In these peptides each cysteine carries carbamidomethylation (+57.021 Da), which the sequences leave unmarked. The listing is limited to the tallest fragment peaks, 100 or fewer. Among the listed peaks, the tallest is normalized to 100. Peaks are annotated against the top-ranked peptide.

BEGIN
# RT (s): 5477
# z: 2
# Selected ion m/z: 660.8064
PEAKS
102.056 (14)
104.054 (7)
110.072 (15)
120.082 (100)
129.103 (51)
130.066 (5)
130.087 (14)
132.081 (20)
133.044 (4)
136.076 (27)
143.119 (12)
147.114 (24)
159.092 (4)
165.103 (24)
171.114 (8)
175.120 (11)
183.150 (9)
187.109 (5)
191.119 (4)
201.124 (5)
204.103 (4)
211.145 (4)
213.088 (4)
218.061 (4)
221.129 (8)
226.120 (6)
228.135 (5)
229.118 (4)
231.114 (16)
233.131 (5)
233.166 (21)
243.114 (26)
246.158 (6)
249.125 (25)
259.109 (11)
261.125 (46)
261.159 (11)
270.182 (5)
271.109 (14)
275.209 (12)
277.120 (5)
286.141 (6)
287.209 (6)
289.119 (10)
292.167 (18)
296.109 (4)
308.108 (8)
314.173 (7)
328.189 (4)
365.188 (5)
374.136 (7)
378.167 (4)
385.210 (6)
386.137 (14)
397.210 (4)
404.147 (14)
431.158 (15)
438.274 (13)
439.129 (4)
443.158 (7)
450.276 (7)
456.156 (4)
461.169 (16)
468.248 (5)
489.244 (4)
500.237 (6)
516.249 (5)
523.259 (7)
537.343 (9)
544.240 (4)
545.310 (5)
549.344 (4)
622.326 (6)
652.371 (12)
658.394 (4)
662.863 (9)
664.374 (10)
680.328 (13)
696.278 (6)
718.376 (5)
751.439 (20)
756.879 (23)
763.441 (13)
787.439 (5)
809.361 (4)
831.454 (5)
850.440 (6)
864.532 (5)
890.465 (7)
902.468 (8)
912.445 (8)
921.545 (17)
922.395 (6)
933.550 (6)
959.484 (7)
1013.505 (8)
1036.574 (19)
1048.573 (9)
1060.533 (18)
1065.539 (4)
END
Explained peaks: immonium M 104.054, immonium F 120.082, y(1)-H2O 129.103, y(1)-NH3 130.087, immonium C(cam) 133.044, immonium Y 136.076, y(1) 147.114, b(2) 308.108, int(DIV) 328.189, y(3) 365.188, int(CYD) 439.129, y(5) 523.259, y(6) 622.326, y(8) 850.440, y(9) 1013.505
Possible identities:
1. FCYDIVSASMK	0.99
PTMs: only the fixed ones
Formula: C58H89N13O18S2
Precursor mass error: +7.0 ppm
Intensity explained: 25%
Bonds covered: 6 of 10
Taxon: Candida albicans
Neutral mass: 1319.598 Da
Looks chimeric with: FLTGDEIEQLR (2+, m/z 660.85): y(1) 175.120, y(4) 545.310, y(5) 658.394, y(6) 787.439, y(7) 902.468, y(8) 959.484, y(9) 1060.533

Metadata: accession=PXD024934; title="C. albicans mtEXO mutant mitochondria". In terms of species, the sample is from Candida albicans. Isolated mitochondria; filter-aided sample preparation with trypsin digestion on 30 kDa spin filters; LC-MS/MS on an LTQ Orbitrap Elite. Conditions of this sample: material: isolated mitochondria; extract: FASP trypsin digest. The proteins were cleaved with trypsin. The instrument in this experiment was LTQ Orbitrap Elite; ions were fragmented by HCD.